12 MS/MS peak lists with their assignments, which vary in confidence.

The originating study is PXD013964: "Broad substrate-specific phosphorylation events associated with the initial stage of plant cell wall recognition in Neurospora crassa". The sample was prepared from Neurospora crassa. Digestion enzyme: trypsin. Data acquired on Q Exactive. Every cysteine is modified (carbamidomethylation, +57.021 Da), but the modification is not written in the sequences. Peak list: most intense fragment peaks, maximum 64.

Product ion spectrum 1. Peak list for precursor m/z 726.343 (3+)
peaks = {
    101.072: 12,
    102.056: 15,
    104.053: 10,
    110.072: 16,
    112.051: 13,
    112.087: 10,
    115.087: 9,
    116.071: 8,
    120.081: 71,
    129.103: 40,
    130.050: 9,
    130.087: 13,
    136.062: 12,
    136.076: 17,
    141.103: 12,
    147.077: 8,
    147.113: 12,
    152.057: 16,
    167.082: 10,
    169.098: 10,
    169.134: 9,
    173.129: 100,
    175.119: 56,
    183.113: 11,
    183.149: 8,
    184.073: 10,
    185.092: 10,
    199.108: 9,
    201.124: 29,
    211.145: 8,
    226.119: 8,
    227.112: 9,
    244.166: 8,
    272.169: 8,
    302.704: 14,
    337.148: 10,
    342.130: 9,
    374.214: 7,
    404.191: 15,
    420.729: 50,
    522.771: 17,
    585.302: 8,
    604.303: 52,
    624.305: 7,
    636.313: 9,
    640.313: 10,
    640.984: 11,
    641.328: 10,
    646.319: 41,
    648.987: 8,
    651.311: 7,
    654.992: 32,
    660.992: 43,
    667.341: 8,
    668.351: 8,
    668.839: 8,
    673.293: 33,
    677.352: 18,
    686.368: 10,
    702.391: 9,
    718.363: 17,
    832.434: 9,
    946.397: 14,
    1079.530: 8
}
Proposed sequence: unknown
Measured neutral mass: 2176.007 Da

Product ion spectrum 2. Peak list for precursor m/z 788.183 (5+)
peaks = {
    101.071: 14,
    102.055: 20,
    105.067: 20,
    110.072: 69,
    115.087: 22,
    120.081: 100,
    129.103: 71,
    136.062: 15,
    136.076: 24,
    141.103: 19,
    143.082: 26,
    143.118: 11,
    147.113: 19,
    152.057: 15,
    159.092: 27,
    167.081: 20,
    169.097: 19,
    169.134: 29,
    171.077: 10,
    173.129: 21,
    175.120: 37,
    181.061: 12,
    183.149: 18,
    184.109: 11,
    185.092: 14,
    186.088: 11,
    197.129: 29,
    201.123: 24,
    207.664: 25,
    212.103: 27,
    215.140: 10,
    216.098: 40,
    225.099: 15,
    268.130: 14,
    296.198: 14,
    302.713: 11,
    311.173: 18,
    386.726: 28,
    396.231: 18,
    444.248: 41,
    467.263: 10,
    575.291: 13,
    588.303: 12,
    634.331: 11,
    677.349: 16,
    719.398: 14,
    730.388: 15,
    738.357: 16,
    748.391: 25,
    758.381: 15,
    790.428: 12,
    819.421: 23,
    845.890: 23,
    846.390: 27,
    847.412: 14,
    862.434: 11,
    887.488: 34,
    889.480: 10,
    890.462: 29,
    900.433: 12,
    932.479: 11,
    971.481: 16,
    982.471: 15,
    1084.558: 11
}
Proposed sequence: STT[Phospho]PTSKEPPPPKPVVPVNPNPGDHSTNPFYGHSFK at M+2
Est. probability: 0.20
Alternatives: S[Phospho]TTPTSKEPPPPKPVVPVNPNPGDHSTNPFYGHSFK at M+2 0.15; STTPTS[Phospho]KEPPPPKPVVPVNPNPGDHSTNPFYGHSFK at M+2 0.10; ST[Phospho]TPTSKEPPPPKPVVPVNPNPGDHSTNPFYGHSFK at M+2 0.05
The doubt is over which residue is modified.
Measured neutral mass: 3935.879 Da (M+2 peak)
Peak assignments under the best match:
120.081: imm. F
129.103: y1-18
110.072: imm. H
846.390: y15^2 isotope
136.076: imm. Y
845.890: y15^2
102.055: imm. E
147.113: y1
311.173: int PVN
738.357: y6
982.471: y8
296.198: int PVV
575.291: y5
862.434: b16^2
171.077: b2-18

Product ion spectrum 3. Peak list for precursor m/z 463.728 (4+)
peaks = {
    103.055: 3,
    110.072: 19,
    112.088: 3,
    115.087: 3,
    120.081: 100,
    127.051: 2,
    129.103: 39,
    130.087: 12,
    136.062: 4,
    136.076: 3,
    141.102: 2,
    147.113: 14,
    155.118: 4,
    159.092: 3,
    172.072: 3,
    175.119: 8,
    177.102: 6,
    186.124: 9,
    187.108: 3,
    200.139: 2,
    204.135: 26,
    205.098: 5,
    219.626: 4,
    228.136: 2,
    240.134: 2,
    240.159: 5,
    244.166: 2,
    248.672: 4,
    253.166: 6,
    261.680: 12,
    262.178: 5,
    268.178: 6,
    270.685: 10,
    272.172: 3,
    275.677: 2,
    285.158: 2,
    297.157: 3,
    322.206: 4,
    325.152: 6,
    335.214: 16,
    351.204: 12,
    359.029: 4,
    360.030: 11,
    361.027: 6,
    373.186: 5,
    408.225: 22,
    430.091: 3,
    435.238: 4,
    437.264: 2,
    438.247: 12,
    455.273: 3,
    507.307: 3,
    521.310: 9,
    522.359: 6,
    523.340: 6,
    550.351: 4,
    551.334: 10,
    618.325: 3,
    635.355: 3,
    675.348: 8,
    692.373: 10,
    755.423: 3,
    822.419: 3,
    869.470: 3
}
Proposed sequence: KKSGFSGFMNSLVGS[Phospho]PK at M+1
Est. probability: 0.25
Alternatives: KKSGFSGFMNS[Phospho]LVGSPK at M+1 0.05
The doubt is over which residue is modified.
Measured neutral mass: 1850.883 Da (M+1 peak)
Peak assignments under the best match:
120.081: imm. F
129.103: b2^2
147.113: y1
130.087: y1-17
692.373: b7
675.348: b7-17
822.419: b8-17
618.325: b6-17
635.355: b6
244.166: y2

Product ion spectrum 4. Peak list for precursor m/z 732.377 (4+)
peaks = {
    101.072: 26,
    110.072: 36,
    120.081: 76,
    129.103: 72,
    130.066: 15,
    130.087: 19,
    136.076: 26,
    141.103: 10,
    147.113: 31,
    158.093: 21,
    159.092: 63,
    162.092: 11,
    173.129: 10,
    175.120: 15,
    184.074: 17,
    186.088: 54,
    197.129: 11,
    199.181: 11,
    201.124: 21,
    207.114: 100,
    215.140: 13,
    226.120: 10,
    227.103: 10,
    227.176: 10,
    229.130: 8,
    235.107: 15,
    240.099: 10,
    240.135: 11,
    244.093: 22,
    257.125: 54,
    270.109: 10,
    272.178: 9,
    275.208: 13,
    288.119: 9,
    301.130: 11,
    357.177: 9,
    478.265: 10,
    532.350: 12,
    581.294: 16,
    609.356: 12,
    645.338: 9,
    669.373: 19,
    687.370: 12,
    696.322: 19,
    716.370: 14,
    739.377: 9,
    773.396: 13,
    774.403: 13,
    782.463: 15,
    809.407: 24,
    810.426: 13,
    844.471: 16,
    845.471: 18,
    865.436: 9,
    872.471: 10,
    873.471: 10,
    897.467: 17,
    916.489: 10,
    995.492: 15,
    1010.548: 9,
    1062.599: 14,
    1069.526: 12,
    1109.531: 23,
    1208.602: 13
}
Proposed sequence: SFQDIVGHYSRPDLLWLSYDKEKK at M+2
Est. probability: 0.45
Alternatives: SFQ[Deamidated]DIVGHYSRPDLLWLSYDKEKK at M+1 0.40
The 1 Da shift has two readings: isotope or deamidation.
Source protein: Arylacetonitrilase (B23G1.100, V5IPE4)
Species: Neurospora crassa
Measured neutral mass: 2925.479 Da (M+2 peak)
Peak assignments under the best match:
207.114: a2
120.081: imm. F
129.103: y1-18
159.092: imm. W
110.072: imm. H
147.113: y1
136.076: imm. Y
101.072: imm. Q
130.087: y1-17
897.467: y7
235.107: b2
275.208: y2
810.426: y6
532.350: y4
1010.548: y8
357.177: int QDI

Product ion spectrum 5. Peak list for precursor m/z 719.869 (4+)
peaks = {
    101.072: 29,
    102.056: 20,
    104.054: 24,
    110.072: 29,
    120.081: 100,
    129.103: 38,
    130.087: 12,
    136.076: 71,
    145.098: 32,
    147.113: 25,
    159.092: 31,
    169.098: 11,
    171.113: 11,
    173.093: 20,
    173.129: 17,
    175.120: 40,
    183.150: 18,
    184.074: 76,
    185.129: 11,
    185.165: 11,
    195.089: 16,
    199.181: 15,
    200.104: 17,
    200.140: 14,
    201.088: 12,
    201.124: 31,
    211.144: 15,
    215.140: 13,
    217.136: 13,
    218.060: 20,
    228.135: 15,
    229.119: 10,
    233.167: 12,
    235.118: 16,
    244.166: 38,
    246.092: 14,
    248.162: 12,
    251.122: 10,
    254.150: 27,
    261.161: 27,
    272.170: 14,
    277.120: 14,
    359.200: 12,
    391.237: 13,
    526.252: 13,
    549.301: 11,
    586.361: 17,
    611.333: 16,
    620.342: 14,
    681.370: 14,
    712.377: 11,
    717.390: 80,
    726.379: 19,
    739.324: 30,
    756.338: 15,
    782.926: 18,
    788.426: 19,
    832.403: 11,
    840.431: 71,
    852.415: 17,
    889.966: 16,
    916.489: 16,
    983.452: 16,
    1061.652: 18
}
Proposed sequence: TRPAVFIGNHQTELDVLMLGCMFPK at M+2
Est. probability: 0.90
Modifications: only the fixed ones
Share of listed intensity explained: 36%
Cleavages seen: 11 of 24
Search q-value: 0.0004
Source protein: 1-acyl-sn-glycerol-3-phosphate acyltransferase (NCU00168, Q7RXP0)
Species: Neurospora crassa
Measured neutral mass: 2875.447 Da (M+2 peak)
Peak assignments:
120.081: imm. F
840.431: b15^2
244.166: y2
129.103: y1-18
739.324: y6
110.072: imm. H
101.072: imm. Q
147.113: y1
104.054: imm. M
102.056: imm. E
726.379: b13^2
782.926: b14^2
852.415: y7
889.966: b16^2
983.452: y8
611.333: b11^2
391.237: y3
130.087: y1-17

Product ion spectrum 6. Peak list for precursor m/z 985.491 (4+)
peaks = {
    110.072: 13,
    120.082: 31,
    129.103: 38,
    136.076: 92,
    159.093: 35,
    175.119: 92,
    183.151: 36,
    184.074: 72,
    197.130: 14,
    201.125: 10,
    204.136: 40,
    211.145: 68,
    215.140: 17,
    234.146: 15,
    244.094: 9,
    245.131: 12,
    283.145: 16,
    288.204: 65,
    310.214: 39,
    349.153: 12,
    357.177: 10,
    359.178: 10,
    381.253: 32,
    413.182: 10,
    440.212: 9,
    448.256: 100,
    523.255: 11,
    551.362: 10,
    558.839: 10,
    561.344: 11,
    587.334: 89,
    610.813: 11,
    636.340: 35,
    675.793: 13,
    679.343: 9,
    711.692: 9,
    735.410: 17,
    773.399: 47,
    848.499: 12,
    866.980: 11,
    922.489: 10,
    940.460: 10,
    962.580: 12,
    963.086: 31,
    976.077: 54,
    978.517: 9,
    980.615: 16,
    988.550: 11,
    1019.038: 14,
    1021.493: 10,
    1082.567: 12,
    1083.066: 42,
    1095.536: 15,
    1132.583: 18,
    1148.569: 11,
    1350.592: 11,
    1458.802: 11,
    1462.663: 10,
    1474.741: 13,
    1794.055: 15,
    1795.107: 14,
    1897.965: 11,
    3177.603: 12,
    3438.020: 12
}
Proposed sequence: DPNPVIVLENELMYGQVFPMSEAAQKDDFVIPFGK at M+1
Est. probability: 0.80
Measured neutral mass: 3937.935 Da (M+1 peak)
Peak assignments:
448.256: y4
136.076: imm. Y
204.136: y2
310.214: int PVI
129.103: y1-18
636.340: b6
120.082: imm. F
735.410: b7
848.499: b8
349.153: int YGQ
523.255: b5
561.344: y5
357.177: int LEN

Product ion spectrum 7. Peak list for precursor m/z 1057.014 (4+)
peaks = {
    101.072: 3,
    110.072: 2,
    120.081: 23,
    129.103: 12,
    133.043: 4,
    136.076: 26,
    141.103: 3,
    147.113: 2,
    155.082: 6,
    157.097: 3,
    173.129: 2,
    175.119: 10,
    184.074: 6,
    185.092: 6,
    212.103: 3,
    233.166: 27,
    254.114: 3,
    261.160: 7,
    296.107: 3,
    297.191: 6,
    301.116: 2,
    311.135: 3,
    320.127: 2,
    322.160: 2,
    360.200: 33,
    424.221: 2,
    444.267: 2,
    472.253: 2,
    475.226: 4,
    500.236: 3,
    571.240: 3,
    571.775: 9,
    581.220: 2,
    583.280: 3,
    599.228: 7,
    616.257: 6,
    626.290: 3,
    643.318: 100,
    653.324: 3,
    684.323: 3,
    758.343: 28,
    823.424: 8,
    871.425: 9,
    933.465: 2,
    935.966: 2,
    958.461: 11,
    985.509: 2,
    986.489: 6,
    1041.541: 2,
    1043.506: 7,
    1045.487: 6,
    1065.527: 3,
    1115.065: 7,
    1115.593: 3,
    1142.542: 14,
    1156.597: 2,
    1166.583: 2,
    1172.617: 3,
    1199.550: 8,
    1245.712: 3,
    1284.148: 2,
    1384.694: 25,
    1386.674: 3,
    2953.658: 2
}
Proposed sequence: FIGPGLALDTDKYHIICTNVIGGCYGSTGPSSIDPADGQR at M+2
Est. probability: 0.90
Modifications: only the fixed ones
Share of listed intensity explained: 71%
Cleavages seen: 14 of 39
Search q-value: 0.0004
Source protein: Homoserine O-acetyltransferase (NCU00536, Q7SDK8)
Species: Neurospora crassa
Measured neutral mass: 4224.027 Da (M+2 peak)
Peak assignments:
643.318: y6
360.200: y3
758.343: y7
233.166: a2
136.076: imm. Y
120.081: imm. F
1142.542: y11
958.461: y9
175.119: y1
871.425: y8
571.775: y11^2
1199.550: y12
1115.065: b20^2
261.160: b2
155.082: int GP
1045.487: y10
185.092: int PS
133.043: imm. C(cam)
475.226: y4
212.103: int GPG
157.097: int PS-28
500.236: int PSSID
1065.527: b19^2
626.290: y6-17
101.072: imm. Q
472.253: b5
301.116: int DGQ
322.160: y6^2
110.072: imm. H

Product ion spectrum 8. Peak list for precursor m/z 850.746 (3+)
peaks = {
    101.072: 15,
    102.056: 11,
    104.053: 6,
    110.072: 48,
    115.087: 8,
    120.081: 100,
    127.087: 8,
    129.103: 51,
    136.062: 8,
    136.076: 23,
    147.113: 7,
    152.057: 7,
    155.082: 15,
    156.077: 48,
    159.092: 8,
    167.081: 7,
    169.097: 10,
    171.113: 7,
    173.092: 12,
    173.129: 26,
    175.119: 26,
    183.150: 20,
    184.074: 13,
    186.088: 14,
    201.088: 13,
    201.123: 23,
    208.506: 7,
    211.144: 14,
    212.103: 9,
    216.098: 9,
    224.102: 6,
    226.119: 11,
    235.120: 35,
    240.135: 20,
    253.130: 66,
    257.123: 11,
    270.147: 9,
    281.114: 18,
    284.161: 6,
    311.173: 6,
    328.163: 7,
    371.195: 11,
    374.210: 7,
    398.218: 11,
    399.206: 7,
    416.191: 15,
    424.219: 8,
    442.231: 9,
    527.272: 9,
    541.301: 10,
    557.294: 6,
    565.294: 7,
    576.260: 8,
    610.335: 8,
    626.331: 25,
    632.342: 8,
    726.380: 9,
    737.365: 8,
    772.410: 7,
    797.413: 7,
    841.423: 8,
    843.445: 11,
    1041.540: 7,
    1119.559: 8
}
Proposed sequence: SLS[Phospho]TAVNAAANAASSLTVSQPIYPH
Est. probability: 0.50
Alternatives: SLST[Phospho]AVNAAANAASSLTVSQPIYPH 0.35; S[Phospho]LSTAVNAAANAASSLTVSQPIYPH 0.10
The doubt is over which residue is modified.
Source protein: Kelch domain-containing protein-containing protein (pod-4, Q7SG00)
Species: Neurospora crassa
Measured neutral mass: 2549.216 Da
Peak assignments under the best match:
253.130: y2
156.077: y1
110.072: imm. H
235.120: y2-18
173.129: a2
626.331: y5
136.076: imm. Y
201.123: b2
416.191: y3
101.072: imm. Q
371.195: b4-98
257.123: int NAA
541.301: b6-98
442.231: b5-98
270.147: b3-98
726.380: b8-98
737.365: y6-17
841.423: y7
328.163: int NAAA
797.413: b9-98
374.210: int PIY
1041.540: y9

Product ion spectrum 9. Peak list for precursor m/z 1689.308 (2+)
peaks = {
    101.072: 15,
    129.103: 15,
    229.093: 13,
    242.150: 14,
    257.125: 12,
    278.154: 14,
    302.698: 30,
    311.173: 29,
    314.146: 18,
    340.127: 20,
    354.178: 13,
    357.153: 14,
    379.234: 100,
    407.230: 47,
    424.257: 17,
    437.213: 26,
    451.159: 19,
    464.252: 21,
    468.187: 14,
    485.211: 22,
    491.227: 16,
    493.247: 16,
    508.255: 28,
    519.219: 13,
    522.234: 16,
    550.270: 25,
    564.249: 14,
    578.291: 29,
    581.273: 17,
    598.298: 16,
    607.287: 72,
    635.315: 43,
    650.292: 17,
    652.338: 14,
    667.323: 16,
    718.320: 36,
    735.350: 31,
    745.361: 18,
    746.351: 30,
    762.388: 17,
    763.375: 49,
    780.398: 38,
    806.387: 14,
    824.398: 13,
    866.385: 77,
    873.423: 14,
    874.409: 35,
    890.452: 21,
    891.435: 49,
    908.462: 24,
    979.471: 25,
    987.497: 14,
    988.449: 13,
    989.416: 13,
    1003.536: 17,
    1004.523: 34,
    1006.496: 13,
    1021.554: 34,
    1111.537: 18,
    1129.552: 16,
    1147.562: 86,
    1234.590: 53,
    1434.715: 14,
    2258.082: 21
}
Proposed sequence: QLS[Phospho]IGNGQQIPGPGQASQTSLSPAIMQGGSQMK at M+1
Est. probability: 0.98
Modifications: phosphorylation on S3
Share of listed intensity explained: 51%
Cleavages seen: 13 of 32
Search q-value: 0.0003
Source protein: MAP kinase activator (NCU06593, Q7S9S2)
Species: Neurospora crassa
Measured neutral mass: 3376.601 Da (M+1 peak)
Peak assignments:
1147.562: y11
866.385: y8
607.287: y6
1234.590: y12
780.398: b8-98
718.320: y7-17
1021.554: b10-98
735.350: y7
311.173: b3-98
508.255: int PGPGQA
437.213: int PGPGQ
550.270: y5
979.471: y9
908.462: b9-98
2258.082: y23
314.146: int GQQ
424.257: b4-98
1129.552: y23^2
522.234: b4
493.247: y4
129.103: y1-18
101.072: a1
652.338: b7-98
242.150: b2
278.154: y2
1434.715: y14
357.153: int GNGQ
229.093: int GNG
989.416: b9-17
354.178: int PGQA
257.125: int QQ

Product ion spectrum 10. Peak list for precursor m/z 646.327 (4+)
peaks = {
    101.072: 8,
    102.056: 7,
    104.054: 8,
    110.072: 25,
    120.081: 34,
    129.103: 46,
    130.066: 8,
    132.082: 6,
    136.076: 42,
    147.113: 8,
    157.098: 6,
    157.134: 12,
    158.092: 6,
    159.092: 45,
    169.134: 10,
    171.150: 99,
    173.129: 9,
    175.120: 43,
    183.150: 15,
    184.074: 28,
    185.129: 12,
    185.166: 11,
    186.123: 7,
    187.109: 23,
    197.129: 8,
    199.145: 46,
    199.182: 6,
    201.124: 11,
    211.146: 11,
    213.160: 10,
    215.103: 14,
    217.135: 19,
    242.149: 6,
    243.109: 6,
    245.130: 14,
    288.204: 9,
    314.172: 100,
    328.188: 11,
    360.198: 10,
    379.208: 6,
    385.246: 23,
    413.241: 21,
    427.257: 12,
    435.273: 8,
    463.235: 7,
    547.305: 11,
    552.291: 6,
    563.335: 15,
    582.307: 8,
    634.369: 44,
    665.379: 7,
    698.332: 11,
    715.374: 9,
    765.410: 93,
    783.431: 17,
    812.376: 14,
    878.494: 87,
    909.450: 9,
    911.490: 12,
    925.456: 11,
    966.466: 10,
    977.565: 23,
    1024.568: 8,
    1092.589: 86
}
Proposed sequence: FRFTLEDGWYNQLQHVQMLR at M+1
Est. probability: 0.98
Modifications: none
Share of listed intensity explained: 24%
Cleavages seen: 11 of 19
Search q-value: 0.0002
Source protein: Clustered mitochondria protein homolog (clu1, Q7RY84)
Species: Neurospora crassa
Measured neutral mass: 2581.279 Da (M+1 peak)
Peak assignments:
159.092: imm. W
175.120: y1
136.076: imm. Y
120.081: imm. F
110.072: imm. H
783.431: y6
911.490: y7
547.305: y4
966.466: b8
909.450: b7
288.204: y2
715.374: y11^2
1024.568: y8
101.072: imm. Q
104.054: imm. M
102.056: imm. E
665.379: b5
379.208: int LQH
552.291: b4
158.092: y1-17

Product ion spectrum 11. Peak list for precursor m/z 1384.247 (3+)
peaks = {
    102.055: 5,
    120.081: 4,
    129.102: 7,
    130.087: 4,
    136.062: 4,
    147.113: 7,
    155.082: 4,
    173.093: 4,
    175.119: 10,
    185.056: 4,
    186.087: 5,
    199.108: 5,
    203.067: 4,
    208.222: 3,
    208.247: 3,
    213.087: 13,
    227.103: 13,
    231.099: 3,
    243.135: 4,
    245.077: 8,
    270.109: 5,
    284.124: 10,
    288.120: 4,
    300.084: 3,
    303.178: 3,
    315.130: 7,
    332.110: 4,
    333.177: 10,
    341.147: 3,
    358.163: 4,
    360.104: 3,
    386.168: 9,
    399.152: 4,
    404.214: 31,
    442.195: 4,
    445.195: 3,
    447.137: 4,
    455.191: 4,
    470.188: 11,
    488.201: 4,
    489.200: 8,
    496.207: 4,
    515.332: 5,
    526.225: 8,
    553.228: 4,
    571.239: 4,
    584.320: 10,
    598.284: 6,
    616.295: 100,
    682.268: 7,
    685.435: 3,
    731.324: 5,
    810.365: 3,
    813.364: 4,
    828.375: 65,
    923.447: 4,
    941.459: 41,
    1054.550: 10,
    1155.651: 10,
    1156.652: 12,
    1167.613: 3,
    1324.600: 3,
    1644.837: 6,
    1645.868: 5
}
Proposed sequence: ATEGTEIEGDHIALDDSDEDDEVDS[Phospho]DELILPDPDAGEK at M+1
Est. probability: 0.70
Alternatives: ATEGTEIEGDHIALDDS[Phospho]DEDDEVDSDELILPDPDAGEK at M+1 0.20
The doubt is over which residue is modified.
Source protein: U3 small nucleolar RNA-associated protein 6 N-terminal domain-containing protein (NCU05894, Q7S514)
Species: Neurospora crassa
Measured neutral mass: 4149.719 Da (M+1 peak)
Peak assignments under the best match:
616.295: y6
828.375: y8
941.459: y9
404.214: y4
213.087: int PD
470.188: int PDAGE
1054.550: y10
284.124: b3-18
333.177: y3
584.320: y11^2
245.077: int DE
129.102: y1-18
147.113: y1
598.284: y6-18
270.109: int TEG-18
102.055: imm. E
731.324: y7
155.082: b2-18
553.228: int PDPDAG
399.152: int DPDA
173.093: b2
923.447: y9-18
447.137: int DSDE
358.163: int DEL
203.067: int DS
332.110: int SDE
571.239: b6-18
442.195: b5-18
243.135: int EI
288.120: int TEG
813.364: b8-18
185.056: int DS-18
496.207: int PDPDA
130.087: y1-17
231.099: int TE
1324.600: b13
1167.613: y11
810.365: y8-18
360.104: int DED
341.147: b4-18

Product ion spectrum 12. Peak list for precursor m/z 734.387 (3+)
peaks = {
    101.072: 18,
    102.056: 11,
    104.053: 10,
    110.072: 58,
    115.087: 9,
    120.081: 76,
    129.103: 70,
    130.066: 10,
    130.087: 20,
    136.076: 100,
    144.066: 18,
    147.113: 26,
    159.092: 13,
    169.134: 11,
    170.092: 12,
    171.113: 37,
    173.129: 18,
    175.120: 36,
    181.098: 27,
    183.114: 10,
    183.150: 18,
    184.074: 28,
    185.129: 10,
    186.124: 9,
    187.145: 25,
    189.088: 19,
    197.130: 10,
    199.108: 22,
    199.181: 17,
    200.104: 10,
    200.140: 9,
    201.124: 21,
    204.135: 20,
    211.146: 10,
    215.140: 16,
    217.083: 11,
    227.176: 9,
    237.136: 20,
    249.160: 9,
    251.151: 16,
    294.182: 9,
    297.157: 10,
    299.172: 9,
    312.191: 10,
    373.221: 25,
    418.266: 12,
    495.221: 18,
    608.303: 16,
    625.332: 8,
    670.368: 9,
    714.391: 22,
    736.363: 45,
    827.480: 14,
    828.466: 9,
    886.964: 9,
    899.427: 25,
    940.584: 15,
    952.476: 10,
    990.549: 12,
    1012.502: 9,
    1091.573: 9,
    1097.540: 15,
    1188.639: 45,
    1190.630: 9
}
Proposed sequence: HLEDLQYLPTYLNNIPTR at M+1
Est. probability: 0.99
Modifications: none
Share of listed intensity explained: 39%
Cleavages seen: 12 of 17
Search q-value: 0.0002
Source protein: ER membrane protein complex subunit 1 (NCU00614, Q7SI37)
Species: Neurospora crassa
Measured neutral mass: 2200.139 Da (M+1 peak)
Peak assignments:
136.076: imm. Y
110.072: imm. H
1188.639: y10
736.363: b6
175.120: y1
899.427: b7
373.221: y3
714.391: y6
101.072: imm. Q
495.221: b4
608.303: b5
251.151: b2
827.480: y7
990.549: y8
102.056: imm. E
312.191: int LPT
1012.502: b8
1091.573: y9
294.182: int LPT-18